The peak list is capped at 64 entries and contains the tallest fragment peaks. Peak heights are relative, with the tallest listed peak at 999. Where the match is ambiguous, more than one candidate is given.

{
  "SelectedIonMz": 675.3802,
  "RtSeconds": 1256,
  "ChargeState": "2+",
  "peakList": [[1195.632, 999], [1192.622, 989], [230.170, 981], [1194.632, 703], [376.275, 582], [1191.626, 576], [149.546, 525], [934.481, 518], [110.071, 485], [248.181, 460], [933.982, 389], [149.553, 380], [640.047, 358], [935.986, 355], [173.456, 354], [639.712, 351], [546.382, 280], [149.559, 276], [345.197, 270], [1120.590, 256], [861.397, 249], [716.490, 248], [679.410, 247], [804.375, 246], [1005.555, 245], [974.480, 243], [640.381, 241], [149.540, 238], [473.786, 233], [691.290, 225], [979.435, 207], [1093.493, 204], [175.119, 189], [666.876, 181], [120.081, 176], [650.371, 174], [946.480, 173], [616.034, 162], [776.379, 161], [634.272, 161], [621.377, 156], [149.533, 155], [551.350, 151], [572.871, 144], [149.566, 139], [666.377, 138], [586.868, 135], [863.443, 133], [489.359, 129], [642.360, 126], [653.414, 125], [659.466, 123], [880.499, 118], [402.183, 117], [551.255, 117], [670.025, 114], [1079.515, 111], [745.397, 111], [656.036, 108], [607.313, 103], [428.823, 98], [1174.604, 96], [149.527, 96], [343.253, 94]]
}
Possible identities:
* (tmt)-DC(cam)EGLGLK(tmt) | firm
Mods: a TMT 6/10/11-plex tag on the N-terminus, carbamidomethylation on C2 and a TMT 6/10/11-plex tag on K8 | Chemical formula: C52[13C]8H102N12[15N]2O18S | Theoretical neutral mass: 1348.7426 Da | Matched intensity: 27% | Bond coverage: 6 of 7 | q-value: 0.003 | Neutral mass: 1348.746 Da | Cleavage: one end was not made by the enzyme
Peak identities: intact tag at 230.170 | b1 at 345.197 | y1 at 376.275 | y2 at 489.359 | y3 at 546.382 | b3 at 634.272 | y4 at 659.466 | parent-H2O^2+ at 666.377 | parent-H2O^2+ iso1 at 666.876 | b4 at 691.290 | y5 at 716.490 | a5 at 776.379 | b5 at 804.375 | b6 at 861.397 | a7 at 946.480 | b7 at 974.480 | y7 at 1005.555

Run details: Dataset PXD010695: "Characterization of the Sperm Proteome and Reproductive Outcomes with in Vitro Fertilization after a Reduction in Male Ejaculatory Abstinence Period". The sample under study is from Homo sapiens. Recorded for this sample: material: sperm from semen; clinical group: normal. Protease used: trypsin. Instrument: Orbitrap Fusion; fragmentation: HCD.